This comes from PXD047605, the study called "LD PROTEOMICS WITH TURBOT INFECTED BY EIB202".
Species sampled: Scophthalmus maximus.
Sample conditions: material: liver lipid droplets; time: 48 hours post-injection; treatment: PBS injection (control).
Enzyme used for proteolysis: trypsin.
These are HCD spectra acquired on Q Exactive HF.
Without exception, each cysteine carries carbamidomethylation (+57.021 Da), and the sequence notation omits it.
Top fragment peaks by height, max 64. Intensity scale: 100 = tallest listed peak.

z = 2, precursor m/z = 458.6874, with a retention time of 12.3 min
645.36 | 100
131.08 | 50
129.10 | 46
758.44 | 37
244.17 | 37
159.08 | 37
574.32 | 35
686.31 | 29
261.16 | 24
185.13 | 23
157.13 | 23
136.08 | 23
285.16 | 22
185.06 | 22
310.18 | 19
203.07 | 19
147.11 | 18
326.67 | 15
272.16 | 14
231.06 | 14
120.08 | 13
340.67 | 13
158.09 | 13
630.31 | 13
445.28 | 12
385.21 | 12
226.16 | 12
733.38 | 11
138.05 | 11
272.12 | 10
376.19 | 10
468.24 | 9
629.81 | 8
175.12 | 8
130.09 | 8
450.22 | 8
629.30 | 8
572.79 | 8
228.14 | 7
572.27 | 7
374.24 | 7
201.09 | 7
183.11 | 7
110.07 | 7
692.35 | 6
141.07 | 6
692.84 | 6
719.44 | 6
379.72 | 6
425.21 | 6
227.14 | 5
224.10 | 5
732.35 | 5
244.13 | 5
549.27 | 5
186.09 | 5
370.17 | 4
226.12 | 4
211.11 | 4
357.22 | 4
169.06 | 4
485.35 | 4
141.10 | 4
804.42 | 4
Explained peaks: Imm-F 120.08 | y1-H2O 129.10 | y1-NH3 130.09 | Imm-Y 136.08 | y1 147.11 | a2 203.07 | b2 231.06 | y2 310.18 | y3 425.21 | y4 572.27 | y5 629.30 | y6 686.31
Matches:
* DDGGFDYK, 99%
Modified residues: none; Elemental formula: C40H53N9O16; Calculated mass: 915.3610 Da; Precursor mass error: -0.8 ppm; Stretches of unproven order: none